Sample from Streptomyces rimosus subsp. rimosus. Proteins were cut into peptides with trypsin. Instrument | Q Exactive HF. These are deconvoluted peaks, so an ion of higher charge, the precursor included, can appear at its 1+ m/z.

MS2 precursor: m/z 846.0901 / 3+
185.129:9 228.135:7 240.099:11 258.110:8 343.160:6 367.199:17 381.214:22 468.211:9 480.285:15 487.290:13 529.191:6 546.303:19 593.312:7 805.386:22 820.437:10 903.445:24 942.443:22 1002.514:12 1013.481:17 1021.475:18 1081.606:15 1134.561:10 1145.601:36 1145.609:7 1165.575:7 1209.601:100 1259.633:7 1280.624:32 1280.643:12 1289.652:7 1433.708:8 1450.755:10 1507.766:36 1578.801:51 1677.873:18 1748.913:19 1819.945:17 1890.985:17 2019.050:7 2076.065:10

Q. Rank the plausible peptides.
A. TAGGSSGGAAAAVAGGLAPVAHGSDGGGSIR
Match confidence: confident

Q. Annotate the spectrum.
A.
1209.601,y13
1578.801,y18
1507.766,y17
805.386,y9
942.443,y10
546.303,y6
1748.913,y20
1677.873,y19
1890.985,y22
1013.481,y11
1819.945,y21
1280.643,y14
2076.065,y25
1450.755,y16
185.129,int. LA
1433.708,y16-NH3
2019.050,y24
228.135,int. VAG

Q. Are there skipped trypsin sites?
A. No missed cleavages.